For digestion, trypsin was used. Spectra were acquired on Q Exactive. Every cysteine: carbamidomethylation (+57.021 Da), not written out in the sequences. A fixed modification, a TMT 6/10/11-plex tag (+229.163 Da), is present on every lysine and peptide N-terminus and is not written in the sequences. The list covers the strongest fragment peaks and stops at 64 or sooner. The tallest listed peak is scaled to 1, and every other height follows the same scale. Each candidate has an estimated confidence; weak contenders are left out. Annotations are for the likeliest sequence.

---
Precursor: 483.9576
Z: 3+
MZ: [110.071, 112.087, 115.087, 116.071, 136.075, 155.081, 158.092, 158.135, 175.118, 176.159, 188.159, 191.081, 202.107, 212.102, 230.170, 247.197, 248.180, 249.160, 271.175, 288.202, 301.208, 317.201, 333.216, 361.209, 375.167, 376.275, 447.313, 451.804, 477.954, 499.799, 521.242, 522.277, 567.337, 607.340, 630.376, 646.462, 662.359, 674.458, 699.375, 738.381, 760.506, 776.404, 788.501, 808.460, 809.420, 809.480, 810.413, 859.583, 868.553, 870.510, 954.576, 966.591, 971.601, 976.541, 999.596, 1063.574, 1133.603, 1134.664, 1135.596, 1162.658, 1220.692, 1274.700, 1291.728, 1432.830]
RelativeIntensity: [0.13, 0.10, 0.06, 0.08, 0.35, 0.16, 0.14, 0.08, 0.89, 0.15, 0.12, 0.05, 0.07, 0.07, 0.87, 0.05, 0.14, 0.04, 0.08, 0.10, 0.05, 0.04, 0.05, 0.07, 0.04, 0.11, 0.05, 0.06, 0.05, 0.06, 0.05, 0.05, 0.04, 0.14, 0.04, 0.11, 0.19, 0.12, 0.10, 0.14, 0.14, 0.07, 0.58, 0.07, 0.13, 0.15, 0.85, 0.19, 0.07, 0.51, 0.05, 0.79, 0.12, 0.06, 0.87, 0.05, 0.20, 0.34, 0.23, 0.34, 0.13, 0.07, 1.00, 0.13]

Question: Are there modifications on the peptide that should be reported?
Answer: None to report.

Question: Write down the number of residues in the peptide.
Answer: It has 8 residues.

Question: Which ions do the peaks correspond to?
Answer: 175.12 y1+ +R | 288.20 y2+ +I | 662.36 y5+ +PNY | 776.40 y6+ +N | 567.34 y7++ +K | 317.20 b1+ +S | 674.46 b2+ +K | 788.50 b3+ +N | 999.60 b5+ +PN | 1162.66 b6+ +Y | 158.09 y1-NH3+ | 271.18 y2-NH3+ | 646.46 a2+ | 760.51 a3+ | 971.60 a5+ | 1134.66 a6+ | 477.95 p-H2O+++ | 375.17 int(PNY) | 112.09 imm. R-NH3 | 136.08 imm. Y | 230.17 tag ion

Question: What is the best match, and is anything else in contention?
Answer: SKNPNYIR
Confidence: near certain, 99%
Runners-up: n/a